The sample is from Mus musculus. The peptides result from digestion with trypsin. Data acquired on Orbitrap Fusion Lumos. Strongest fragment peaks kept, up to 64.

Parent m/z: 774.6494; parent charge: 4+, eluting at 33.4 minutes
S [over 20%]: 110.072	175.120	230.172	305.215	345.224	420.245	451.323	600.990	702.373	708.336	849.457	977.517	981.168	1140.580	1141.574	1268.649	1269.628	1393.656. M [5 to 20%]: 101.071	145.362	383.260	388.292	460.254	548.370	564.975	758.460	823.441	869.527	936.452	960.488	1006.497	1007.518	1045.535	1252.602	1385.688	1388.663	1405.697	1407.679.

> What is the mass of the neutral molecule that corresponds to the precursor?
Mass (neutral) 3094.568 Da, computed as (m/z − 1.00728) × 4.

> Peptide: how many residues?
The peptide has 20 residues.

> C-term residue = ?
R, that is, arginine.

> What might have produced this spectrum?
(+304.21)-DC(+57.02)QLNAHK(+304.21)DHQYQFLEDAVR (secure)

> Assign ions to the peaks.
Q immonium 101.07 | H immonium 110.07 | y1 175.12 | cleaved tag 305.22 | y3 345.22 | b1 420.25 | y4 460.25 | y6 702.37 | b3 708.34 | y7 849.46 | y8-NH3 960.49 | y8 977.52 | b6 1006.50 | y14 2+ 1045.54 | y9 1140.58 | y9 M+1 1141.57 | y10 1268.65 | y11-NH3 1388.66 | y11 1405.70

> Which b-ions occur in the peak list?
b1, b3 and b6.